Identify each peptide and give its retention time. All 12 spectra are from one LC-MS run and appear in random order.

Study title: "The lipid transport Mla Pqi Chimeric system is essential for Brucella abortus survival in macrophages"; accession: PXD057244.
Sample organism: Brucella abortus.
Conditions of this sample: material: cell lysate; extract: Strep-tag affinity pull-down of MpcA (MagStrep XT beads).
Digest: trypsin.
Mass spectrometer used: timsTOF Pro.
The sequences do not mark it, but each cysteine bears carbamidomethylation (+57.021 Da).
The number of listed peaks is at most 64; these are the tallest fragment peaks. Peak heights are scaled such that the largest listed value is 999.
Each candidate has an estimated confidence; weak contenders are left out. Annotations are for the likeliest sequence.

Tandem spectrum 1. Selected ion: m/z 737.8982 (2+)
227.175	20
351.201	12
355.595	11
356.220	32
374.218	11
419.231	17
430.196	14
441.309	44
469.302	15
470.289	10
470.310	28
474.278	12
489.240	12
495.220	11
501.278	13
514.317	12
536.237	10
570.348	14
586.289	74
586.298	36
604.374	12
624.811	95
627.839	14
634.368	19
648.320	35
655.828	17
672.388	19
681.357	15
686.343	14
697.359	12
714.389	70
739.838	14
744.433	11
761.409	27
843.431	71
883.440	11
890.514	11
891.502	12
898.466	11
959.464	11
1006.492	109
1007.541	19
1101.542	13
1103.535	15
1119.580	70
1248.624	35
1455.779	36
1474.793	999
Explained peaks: 374.218 is y3, 489.240 is y4, 586.298 is y5, 714.389 is y6, 843.431 is y7, 1006.492 is y8, 1119.580 is y9, 1248.624 is y10, 624.811 is y10^2+, 681.357 is y11^2+, 227.175 is b2, 356.220 is b3, 469.302 is b4, 761.409 is b6, 697.359 is y6-17, 441.309 is a4, 1474.793 is prec
Proposed sequence: IIELYEKPDQAR
Reliability: high
Alternatives: -
Retention time: 24.9 min

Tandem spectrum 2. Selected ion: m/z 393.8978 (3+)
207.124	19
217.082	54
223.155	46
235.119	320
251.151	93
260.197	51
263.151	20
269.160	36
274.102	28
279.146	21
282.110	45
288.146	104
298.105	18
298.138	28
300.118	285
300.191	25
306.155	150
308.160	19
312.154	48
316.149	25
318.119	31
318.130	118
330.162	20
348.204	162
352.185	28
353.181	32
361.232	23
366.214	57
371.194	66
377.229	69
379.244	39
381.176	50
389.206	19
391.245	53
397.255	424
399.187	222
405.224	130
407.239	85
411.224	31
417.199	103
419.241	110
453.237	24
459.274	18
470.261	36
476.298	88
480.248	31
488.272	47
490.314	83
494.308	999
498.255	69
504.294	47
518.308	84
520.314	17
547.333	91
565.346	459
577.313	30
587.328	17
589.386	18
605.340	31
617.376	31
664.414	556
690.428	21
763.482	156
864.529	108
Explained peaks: 260.197 is y2, 397.255 is y3, 494.308 is y4, 565.346 is y5, 664.414 is y6, 763.482 is y7, 864.529 is y8, 316.149 is b3, 417.199 is b4, 379.244 is y3-18, 476.298 is y4-18, 298.138 is b3-18, 399.187 is b4-18, 498.255 is b5-18, 389.206 is a4, 207.124 is internal PH-28, 217.082 is internal SE, 223.155 is internal HL-28, 235.119 is internal PH, 251.151 is internal HL, 300.118 is internal SET-18, 300.191 is internal TVV, 306.155 is internal APH, 318.130 is internal SET, 348.204 is internal PHL, 405.224 is internal VAPH, 419.241 is internal APHL
Proposed sequence: VSETVVAPHLK
Reliability: high
Alternatives: -
Retention time: 21.4 min

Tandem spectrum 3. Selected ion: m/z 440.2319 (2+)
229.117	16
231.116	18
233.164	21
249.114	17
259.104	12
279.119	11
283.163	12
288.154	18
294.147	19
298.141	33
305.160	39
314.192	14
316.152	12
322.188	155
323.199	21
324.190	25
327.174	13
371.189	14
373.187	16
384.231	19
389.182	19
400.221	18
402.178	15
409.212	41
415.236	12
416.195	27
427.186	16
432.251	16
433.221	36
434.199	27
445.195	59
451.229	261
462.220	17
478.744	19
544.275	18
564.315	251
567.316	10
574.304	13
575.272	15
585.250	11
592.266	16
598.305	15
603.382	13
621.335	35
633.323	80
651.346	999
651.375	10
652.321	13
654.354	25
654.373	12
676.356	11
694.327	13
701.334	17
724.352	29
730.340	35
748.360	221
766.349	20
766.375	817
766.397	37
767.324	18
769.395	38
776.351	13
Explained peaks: 322.188 is y2, 451.229 is y3, 564.315 is y4, 651.346 is y5, 766.375 is y6, 229.117 is b2, 316.152 is b3, 305.160 is y2-17, 433.221 is y3-18, 434.199 is y3-17, 748.360 is y6-18, 298.141 is b3-18, 288.154 is a3, 445.195 is internal DSLE
Proposed sequence: LDSLEFR
Reliability: high
Alternatives: -
Retention time: 28.0 min

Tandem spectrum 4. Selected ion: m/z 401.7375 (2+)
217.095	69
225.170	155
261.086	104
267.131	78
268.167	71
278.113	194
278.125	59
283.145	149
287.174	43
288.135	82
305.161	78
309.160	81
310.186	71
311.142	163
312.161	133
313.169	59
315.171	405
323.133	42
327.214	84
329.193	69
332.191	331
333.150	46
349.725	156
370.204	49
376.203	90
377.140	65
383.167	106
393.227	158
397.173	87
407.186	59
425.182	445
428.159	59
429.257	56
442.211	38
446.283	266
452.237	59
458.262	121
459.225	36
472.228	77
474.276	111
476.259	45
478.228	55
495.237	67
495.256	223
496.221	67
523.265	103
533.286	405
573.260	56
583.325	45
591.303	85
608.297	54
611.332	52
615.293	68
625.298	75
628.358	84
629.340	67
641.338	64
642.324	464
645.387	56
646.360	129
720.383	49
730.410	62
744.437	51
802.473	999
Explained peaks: 329.193 is y3, 476.259 is y4, 533.286 is y5, 646.360 is y6, 327.214 is b3, 474.276 is b4, 628.358 is b6, 312.161 is y3-17, 629.340 is y6-17, 315.171 is y6-17^2+, 310.186 is b3-17, 611.332 is b6-17, 393.227 is prec-17^2+, 802.473 is prec
Proposed sequence: RIGFPGR
Reliability: high
Alternatives: -
Retention time: 17.6 min

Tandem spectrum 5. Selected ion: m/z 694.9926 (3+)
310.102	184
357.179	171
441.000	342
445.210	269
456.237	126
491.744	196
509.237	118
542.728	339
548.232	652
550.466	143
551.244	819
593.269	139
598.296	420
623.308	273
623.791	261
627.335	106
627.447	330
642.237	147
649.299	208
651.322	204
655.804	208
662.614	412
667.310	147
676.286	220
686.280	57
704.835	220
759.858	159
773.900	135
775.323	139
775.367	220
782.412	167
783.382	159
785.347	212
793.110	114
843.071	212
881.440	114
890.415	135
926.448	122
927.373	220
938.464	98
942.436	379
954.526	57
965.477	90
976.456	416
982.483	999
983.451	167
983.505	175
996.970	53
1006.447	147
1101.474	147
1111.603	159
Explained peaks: 548.232 is y4, 676.286 is y5, 775.367 is y6, 445.210 is y7^2+, 1101.474 is y9, 551.244 is y9^2+, 1006.447 is y17^2+, 667.310 is b6, 881.440 is b8, 982.483 is b9, 491.744 is b9^2+, 890.415 is b16^2+, 542.728 is y9-17^2+, 649.299 is b6-18, 759.858 is b14-17^2+
Proposed sequence: AESLEHTLTPDNVQDEER
Reliability: high
Alternatives: -
Retention time: 24.6 min

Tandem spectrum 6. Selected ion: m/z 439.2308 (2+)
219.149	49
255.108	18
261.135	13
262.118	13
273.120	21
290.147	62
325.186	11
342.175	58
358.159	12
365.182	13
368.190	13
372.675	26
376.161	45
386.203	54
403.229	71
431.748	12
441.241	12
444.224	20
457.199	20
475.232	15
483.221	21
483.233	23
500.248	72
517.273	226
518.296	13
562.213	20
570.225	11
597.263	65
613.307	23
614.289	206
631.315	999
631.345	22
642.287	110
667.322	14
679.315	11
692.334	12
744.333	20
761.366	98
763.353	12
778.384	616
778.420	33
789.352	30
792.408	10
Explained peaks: 290.147 is y2, 403.229 is y3, 517.273 is y4, 631.315 is y5, 778.384 is y6, 475.232 is b4, 273.120 is y2-17, 386.203 is y3-17, 500.248 is y4-17, 613.307 is y5-18, 614.289 is y5-17, 219.149 is a2, 262.118 is internal FN, 342.175 is internal NNI, 376.161 is internal FNN
Proposed sequence: VFNNIDR
Reliability: high
Alternatives: -
Retention time: 16.8 min

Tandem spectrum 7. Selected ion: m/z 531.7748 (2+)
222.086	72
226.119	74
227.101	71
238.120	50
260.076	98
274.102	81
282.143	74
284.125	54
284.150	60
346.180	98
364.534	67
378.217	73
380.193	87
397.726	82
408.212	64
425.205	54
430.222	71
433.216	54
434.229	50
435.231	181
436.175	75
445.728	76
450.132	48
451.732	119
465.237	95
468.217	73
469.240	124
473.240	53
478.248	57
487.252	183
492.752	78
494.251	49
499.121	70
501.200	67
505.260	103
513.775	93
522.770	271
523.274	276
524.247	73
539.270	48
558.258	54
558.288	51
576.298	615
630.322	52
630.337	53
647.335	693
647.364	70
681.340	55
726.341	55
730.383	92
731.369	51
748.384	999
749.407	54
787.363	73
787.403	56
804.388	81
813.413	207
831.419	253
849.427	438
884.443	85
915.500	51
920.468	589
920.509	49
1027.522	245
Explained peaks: 434.229 is y4, 505.260 is y5, 576.298 is y6, 647.335 is y7, 748.384 is y8, 849.427 is y9, 920.468 is y10, 487.252 is b6, 558.288 is b7, 787.403 is b10, 831.419 is y9-18, 451.732 is y10-18^2+, 469.240 is b6-18, 522.770 is prec-18^2+, 523.274 is prec-18^2+ 13C
Proposed sequence: AAATTAAASAEK
Reliability: high
Alternatives: -
Retention time: 9.1 min

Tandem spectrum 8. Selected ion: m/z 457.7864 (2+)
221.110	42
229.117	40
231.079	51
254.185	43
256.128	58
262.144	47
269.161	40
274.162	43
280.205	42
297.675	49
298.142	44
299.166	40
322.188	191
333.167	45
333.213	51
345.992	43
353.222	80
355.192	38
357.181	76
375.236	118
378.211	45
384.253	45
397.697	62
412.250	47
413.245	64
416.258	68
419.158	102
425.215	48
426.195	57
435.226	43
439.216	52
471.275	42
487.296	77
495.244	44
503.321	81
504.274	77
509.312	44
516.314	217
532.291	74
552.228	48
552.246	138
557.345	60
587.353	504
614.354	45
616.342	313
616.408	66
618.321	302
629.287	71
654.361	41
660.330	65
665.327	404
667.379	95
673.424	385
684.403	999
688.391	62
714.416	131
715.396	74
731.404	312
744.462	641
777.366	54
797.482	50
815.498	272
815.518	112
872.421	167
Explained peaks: 333.213 is y3, 503.321 is y5, 616.408 is y6, 673.424 is y7, 744.462 is y8, 815.498 is y9, 299.166 is b4, 412.250 is b5, 797.482 is y9-18
Proposed sequence: VAAGLGLSVK
Reliability: high
Alternatives: -
Likely interfering peptide: ALINELSR [z=2] - 375.236 is y3, 504.274 is y4, 618.321 is y5, 731.404 is y6
Retention time: 27.8 min

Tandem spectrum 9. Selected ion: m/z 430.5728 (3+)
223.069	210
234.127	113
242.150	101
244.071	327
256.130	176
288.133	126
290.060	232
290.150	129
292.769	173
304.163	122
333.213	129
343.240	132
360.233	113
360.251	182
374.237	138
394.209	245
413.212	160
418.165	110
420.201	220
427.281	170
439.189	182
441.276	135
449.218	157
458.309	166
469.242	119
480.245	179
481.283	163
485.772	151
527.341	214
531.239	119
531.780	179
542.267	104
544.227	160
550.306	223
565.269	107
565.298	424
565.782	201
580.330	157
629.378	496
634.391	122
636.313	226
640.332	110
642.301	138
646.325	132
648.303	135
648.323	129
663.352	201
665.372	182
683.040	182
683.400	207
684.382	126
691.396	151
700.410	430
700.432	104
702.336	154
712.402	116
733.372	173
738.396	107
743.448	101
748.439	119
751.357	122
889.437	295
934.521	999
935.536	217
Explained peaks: 458.309 is y4, 629.378 is y6, 700.410 is y7, 934.521 is y9, 242.150 is b3, 889.437 is b10, 441.276 is y4-17, 420.201 is internal ANPH
Proposed sequence: IGANPHANGGLLR
Reliability: high
Alternatives: -
Retention time: 19.1 min

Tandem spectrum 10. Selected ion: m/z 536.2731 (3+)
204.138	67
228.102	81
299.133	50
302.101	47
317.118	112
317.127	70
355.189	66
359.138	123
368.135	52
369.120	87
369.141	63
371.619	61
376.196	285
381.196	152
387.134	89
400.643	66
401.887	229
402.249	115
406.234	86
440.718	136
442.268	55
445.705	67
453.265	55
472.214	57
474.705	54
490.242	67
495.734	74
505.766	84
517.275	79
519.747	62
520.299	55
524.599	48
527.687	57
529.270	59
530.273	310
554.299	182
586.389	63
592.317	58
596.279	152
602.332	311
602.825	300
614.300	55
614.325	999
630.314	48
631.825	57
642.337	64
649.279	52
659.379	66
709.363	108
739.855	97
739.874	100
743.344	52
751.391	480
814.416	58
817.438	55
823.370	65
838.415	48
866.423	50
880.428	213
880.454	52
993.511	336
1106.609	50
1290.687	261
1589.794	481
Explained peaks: 402.249 is y3, 517.275 is y4, 614.325 is y5, 751.391 is y6, 376.196 is y6^2+, 880.428 is y7, 440.718 is y7^2+, 993.511 is y8, 1106.609 is y9, 602.332 is y10^2+, 1290.687 is y11, 739.874 is y13^2+, 317.127 is b3, 614.300 is b6, 387.134 is b4-17, 596.279 is b6-18, 709.363 is b7-18, 838.415 is b8-18, 530.273 is prec-18^3+
Proposed sequence: QGMSPIIEHPDVQR
Reliability: high
Alternatives: -
Retention time: 25.1 min

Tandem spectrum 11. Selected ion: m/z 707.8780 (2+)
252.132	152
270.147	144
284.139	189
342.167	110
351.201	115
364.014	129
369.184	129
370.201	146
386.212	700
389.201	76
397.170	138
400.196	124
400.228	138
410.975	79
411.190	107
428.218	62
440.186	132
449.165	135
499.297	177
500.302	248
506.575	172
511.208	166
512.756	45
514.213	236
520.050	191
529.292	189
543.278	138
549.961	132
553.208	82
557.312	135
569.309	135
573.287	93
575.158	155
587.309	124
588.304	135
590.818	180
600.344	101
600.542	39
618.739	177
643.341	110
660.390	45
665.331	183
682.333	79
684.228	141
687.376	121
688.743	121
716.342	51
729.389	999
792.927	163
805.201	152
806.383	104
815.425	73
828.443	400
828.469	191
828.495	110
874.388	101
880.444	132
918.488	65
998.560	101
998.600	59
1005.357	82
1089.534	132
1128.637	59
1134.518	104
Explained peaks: 386.212 is y3, 499.297 is y4, 600.344 is y5, 729.389 is y6, 828.469 is y7, 998.560 is y9, 587.309 is b6, 815.425 is b8, 369.184 is y3-17, 270.147 is b3-18
Proposed sequence: LSSEGLVETLPNR
Reliability: high
Alternatives: -
Retention time: 32.4 min

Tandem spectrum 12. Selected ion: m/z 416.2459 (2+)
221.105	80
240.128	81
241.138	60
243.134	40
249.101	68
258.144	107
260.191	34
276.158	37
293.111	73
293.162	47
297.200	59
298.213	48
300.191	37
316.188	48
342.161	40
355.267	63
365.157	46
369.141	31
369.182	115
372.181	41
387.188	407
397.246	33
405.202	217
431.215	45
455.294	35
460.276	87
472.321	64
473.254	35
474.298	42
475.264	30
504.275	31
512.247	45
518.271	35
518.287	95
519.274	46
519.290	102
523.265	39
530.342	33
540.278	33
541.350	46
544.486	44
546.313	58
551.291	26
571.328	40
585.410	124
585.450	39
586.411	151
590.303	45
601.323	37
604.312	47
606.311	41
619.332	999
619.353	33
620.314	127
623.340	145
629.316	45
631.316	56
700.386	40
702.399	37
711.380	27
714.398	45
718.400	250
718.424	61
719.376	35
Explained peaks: 276.158 is y2, 405.202 is y3, 518.287 is y4, 619.332 is y5, 718.400 is y6, 258.144 is y2-18, 387.188 is y3-18, 601.323 is y5-18, 700.386 is y6-18, 243.134 is internal LE, 372.181 is internal LEE
Proposed sequence: LVTLEEK
Reliability: high
Alternatives: -
Retention time: 19.1 min